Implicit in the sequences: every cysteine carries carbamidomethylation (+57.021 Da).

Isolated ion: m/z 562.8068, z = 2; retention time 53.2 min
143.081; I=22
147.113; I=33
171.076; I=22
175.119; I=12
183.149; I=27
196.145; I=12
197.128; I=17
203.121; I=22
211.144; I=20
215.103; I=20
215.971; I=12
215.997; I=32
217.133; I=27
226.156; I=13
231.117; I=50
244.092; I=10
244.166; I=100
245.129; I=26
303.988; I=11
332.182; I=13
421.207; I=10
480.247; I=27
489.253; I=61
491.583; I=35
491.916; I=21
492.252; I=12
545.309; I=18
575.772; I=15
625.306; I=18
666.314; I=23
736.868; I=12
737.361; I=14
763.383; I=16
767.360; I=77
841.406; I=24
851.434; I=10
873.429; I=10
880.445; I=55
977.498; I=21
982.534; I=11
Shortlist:
1. AASGQGLHVTAL - 60%
2. none of these - 40%
Assigned peaks: {"y_10": 982.534, "b_2 +AA": 143.081}

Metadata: Sample origin: Bos taurus. Testis tissue homogenized, digested with PreOmics iST kit; label-free DDA on Q Exactive HF-X with M-Class UPLC, C18 column, 85 min gradient. Proteins were proteolysed with trypsin. The data were collected using HCD fragmentation.